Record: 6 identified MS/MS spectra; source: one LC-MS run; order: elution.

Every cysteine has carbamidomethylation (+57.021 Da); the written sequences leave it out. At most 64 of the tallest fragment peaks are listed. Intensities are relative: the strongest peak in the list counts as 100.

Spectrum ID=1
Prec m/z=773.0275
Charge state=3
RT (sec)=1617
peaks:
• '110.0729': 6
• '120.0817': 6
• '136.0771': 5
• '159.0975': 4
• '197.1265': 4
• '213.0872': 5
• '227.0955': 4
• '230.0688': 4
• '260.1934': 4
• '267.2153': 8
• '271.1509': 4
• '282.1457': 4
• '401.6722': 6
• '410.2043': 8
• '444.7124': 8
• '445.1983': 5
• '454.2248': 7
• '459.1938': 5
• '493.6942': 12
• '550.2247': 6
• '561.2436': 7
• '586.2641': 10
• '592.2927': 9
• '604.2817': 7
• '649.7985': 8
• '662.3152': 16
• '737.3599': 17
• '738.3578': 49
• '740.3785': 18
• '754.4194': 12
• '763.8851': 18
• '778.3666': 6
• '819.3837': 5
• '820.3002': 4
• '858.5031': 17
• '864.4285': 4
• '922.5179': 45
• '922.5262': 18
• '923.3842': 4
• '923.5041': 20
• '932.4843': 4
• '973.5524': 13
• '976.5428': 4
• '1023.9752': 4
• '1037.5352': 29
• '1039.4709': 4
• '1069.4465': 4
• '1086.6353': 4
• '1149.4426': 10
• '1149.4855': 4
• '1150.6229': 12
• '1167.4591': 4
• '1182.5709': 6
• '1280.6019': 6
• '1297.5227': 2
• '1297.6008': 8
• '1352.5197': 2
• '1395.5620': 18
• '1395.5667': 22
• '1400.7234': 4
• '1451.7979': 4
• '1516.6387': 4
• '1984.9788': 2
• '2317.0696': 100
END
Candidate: RNS[Phospho]NHLDSYLDPAFM[Oxidation]SLIK
Estimated confidence: 99%
PTMs: phosphorylation on S3 and oxidation on M15 | Matched intensity: 53% | Backbone bonds with an ion: 8 of 18 | Stretches of unproven order: R1-N2, S3-L6, S8-Y9, P12-A13, F14-L17, I18-K19
Peak assignments:
* 110.07 = immonium H
* 120.08 = immonium F
* 136.08 = b2^2
* 260.19 = y2
* 271.15 = b2
* 401.67 = b6^2
* 410.20 = b7-98^2
* 454.22 = b4-98
* 459.19 = b7^2
* 493.69 = b8-18^2
* 740.38 = prec-98^3
* 754.42 = y6
* 819.38 = b7-98
* 858.50 = y8-64
* 922.52 = y8
* 1023.98 = y17^2
* 1037.54 = y9
* 1086.64 = y10-64
* 1149.44 = b9-18
* 1150.62 = y10
* 1167.46 = b9
* 1182.57 = b10-98
* 1297.60 = b11-98
* 1395.57 = b11
* 1400.72 = y12
* 2317.07 = prec

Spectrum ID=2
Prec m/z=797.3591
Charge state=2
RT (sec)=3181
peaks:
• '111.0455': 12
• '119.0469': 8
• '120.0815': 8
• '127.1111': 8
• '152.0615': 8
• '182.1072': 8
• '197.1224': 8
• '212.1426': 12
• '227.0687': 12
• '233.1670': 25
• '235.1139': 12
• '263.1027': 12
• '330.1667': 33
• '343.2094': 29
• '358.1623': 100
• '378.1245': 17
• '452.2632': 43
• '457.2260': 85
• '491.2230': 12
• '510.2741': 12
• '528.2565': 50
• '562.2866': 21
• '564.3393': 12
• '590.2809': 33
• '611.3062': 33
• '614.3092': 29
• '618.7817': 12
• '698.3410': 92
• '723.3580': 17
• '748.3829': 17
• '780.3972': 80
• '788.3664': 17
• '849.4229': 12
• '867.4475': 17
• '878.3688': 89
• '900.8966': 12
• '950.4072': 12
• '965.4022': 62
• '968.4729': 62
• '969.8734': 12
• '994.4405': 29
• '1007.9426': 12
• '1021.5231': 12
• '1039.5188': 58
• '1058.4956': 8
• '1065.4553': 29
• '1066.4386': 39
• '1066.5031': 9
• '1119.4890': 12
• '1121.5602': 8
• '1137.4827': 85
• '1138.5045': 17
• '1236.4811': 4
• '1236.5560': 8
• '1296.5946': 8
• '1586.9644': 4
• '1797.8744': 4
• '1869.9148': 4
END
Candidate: [Acetyl]-SDLVATSPS[Phospho]PSSAPR
Estimated confidence: 95%
PTMs: acetylation on the N-terminus and phosphorylation on S9 | Matched intensity: 64% | Backbone bonds with an ion: 6 of 14 | Stretches of unproven order: S1-L3, P8-S12, A13-R15
Peak assignments:
* 227.07 = b2-18
* 330.17 = a3
* 343.21 = y3
* 358.16 = b3
* 457.23 = b4
* 528.26 = b5
* 611.31 = b6-18
* 618.78 = y12^2
* 698.34 = b7-18
* 780.40 = y8-98
* 878.37 = y8
* 965.40 = y9
* 968.47 = y10-98
* 1039.52 = y11-98
* 1066.44 = y10
* 1066.50 = b11-98
* 1119.49 = y11-18
* 1137.48 = y11
* 1138.50 = y11 iso1
* 1236.56 = y12

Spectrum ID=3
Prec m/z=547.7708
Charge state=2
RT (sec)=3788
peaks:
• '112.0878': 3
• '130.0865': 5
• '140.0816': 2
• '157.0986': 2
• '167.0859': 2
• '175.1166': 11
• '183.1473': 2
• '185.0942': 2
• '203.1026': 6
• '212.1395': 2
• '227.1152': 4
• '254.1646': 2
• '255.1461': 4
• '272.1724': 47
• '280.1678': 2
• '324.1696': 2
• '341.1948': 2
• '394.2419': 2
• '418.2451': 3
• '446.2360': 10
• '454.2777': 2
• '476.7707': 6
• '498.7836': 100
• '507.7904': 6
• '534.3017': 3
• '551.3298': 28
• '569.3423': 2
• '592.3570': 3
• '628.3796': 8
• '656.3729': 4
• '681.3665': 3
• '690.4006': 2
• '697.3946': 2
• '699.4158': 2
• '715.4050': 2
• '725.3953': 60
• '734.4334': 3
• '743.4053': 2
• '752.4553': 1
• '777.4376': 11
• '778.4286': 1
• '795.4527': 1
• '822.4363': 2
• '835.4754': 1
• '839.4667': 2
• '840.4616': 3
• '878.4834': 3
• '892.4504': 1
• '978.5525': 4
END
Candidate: TTSRPIS[Phospho]PR
Estimated confidence: 99%
PTMs: phosphorylation on S7 | Matched intensity: 76% | Backbone bonds with an ion: 5 of 8 | Stretches of unproven order: S3-R4, P5-I6
Peak assignments:
* 112.09 = immonium R-17
* 175.12 = y1
* 185.09 = b2-18
* 203.10 = b2
* 254.16 = y2-18
* 255.15 = y2-17
* 272.17 = y2
* 341.19 = y3-98
* 418.25 = a4
* 446.24 = b4
* 454.28 = y4-98
* 498.78 = prec-98^2
* 551.33 = y5-98
* 628.38 = a6
* 656.37 = b6
* 725.40 = b7-98

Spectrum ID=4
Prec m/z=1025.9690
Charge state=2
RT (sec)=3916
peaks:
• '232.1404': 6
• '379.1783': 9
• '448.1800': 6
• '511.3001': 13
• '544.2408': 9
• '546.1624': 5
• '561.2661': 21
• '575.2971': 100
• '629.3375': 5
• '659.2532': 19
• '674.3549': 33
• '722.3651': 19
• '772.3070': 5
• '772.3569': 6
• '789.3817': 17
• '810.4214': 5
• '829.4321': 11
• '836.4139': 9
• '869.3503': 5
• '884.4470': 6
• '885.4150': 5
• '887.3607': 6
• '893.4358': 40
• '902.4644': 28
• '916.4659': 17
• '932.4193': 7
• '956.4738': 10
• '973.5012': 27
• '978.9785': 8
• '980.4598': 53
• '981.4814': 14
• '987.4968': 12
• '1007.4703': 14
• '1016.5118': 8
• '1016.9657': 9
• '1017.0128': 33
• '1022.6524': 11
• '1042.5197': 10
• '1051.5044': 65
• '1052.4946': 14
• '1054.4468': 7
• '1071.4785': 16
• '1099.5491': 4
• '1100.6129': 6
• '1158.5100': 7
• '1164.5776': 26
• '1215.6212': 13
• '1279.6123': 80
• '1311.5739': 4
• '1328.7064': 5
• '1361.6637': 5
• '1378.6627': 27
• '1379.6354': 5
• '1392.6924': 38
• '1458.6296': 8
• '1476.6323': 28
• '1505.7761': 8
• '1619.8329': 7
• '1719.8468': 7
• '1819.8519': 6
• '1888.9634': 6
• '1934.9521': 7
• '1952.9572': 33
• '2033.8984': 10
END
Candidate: S[Phospho]YTNLLDLASGNFPVM[Oxidation]GR
Estimated confidence: 90%
Other candidates: SYT[Phospho]NLLDLASGNFPVM[Oxidation]GR 10%
Positional isomers that this scan does not fully resolve.
PTMs: phosphorylation on S1 and oxidation on M16 | Matched intensity: 78% | Backbone bonds with an ion: 13 of 17 | Stretches of unproven order: S1-T3, P14-V15, G17-R18
Peak assignments for the first candidate:
* 232.14 = y2
* 379.18 = y3
* 448.18 = b4-98
* 511.30 = y5-64
* 546.16 = b4
* 561.27 = b5-98
* 575.30 = y5
* 659.25 = b5
* 674.35 = b6-98
* 722.37 = y6
* 789.38 = b7-98
* 810.42 = y15^2
* 829.43 = y8-64
* 836.41 = y7
* 869.35 = b7-18
* 887.36 = b7
* 893.44 = y8
* 902.46 = b8-98
* 916.47 = y9-64
* 973.50 = b9-98
* 980.46 = y9
* 987.50 = y10-64
* 1016.97 = prec-18^2
* 1051.50 = y10
* 1052.49 = y10 iso1
* 1054.45 = b9-17
* 1071.48 = b9
* 1158.51 = b10
* 1164.58 = y11
* 1215.62 = y12-64
* 1279.61 = y12
* 1311.57 = b12-18
* 1328.71 = y13-64
* 1378.66 = b13-98
* 1392.69 = y13
* 1458.63 = b13-18
* 1476.63 = b13
* 1505.78 = y14
* 1619.83 = y15

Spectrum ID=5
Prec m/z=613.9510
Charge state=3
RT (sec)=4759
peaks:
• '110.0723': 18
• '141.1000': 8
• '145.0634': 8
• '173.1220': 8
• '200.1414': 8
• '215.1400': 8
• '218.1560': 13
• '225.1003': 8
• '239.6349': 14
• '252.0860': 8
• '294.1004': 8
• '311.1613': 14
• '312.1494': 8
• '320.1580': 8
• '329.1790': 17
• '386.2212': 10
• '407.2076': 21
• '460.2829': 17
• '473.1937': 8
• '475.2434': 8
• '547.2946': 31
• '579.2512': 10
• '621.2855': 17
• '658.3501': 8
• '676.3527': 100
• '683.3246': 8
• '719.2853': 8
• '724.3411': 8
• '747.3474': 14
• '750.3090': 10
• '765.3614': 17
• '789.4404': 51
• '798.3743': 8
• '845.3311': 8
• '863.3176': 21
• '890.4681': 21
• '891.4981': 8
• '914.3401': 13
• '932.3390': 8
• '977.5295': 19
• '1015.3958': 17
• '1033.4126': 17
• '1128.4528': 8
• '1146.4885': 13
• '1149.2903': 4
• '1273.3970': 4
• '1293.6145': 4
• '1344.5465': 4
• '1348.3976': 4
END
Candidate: HSLS[Phospho]VDGSSTLESIEAK
Estimated confidence: 85%
Other candidates: HS[Phospho]LSVDGSSTLESIEAK 10%
Positional isomers that this scan does not fully resolve.
PTMs: phosphorylation on S4 | Matched intensity: 73% | Backbone bonds with an ion: 10 of 16 | Stretches of unproven order: H1-S2, L3-D6, G7-S8, A16-K17
Peak assignments for the first candidate:
* 110.07 = immonium H
* 145.06 = internal GS
* 200.14 = y2-18
* 215.14 = internal TL
* 218.16 = y2
* 225.10 = b2
* 311.16 = b6-98^2
* 329.18 = y3-18
* 386.22 = y7-18^2
* 407.21 = b4-98
* 460.28 = y4
* 547.29 = y5
* 621.29 = b6-98
* 658.35 = y6-18
* 676.35 = y6
* 719.29 = b6
* 747.35 = b14^2
* 765.36 = b8-98
* 789.44 = y7
* 798.37 = b16-98^2
* 845.33 = b8-18
* 863.32 = b8
* 890.47 = y8
* 932.34 = b9-18
* 977.53 = y9
* 1033.41 = b10-18
* 1146.49 = b11-18

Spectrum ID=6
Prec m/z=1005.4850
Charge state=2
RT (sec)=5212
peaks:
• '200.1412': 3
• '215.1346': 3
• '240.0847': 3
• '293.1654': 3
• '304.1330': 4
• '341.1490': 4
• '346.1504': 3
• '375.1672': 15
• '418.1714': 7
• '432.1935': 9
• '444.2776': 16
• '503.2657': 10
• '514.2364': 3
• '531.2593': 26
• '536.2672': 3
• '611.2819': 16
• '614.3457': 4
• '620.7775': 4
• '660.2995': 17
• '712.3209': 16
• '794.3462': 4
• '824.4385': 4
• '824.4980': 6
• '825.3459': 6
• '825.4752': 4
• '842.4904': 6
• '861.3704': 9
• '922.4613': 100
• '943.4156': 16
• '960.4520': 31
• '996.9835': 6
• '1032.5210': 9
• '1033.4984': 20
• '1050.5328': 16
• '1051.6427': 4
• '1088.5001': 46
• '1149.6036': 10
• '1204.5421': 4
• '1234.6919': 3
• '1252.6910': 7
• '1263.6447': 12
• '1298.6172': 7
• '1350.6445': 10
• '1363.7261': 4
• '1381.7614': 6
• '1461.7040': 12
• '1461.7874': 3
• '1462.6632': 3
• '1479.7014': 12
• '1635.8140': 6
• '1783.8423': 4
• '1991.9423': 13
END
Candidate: NIM[Oxidation]GVESNVQPLTS[Phospho]PLSK
Estimated confidence: 95%
PTMs: oxidation on M3 and phosphorylation on S14 | Matched intensity: 85% | Backbone bonds with an ion: 11 of 17 | Stretches of unproven order: N1-M3, P11-L12, P15-K18
Peak assignments:
* 200.14 = a2
* 215.13 = internal LT
* 304.13 = internal M[Oxidation]GV
* 375.17 = b3
* 432.19 = b4
* 444.28 = y4
* 503.27 = a5
* 514.24 = b5-17
* 531.26 = b5
* 611.28 = y5
* 614.35 = y6-98
* 660.30 = b6
* 712.32 = y6
* 824.50 = y8-98
* 861.37 = b8
* 922.46 = y8
* 943.42 = b9-17
* 960.45 = b9
* 996.98 = prec-17^2
* 1032.52 = y9-18
* 1033.50 = y9-17
* 1050.53 = y9
* 1051.64 = y10-98
* 1088.50 = b10
* 1149.60 = y10
* 1252.69 = y12-98
* 1263.64 = y11
* 1298.62 = b12
* 1350.64 = y12
* 1381.76 = y13-98
* 1461.70 = y13-18
* 1462.66 = y13-17
* 1479.70 = y13
* 1635.81 = y15

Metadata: Sample from Arabidopsis thaliana. The study examines how the Raf-like kinases Raf36 and Raf22, which act downstream of SnRK2 kinases, shape abscisic acid (ABA) signalling in Arabidopsis. Phosphoproteomes of wild-type and raf22raf36-1 double mutant plants were compared to find proteins phosphorylated downstream of these kinases. Proteins were digested with trypsin. Measurements were performed with TripleTOF 5600 as the instrument.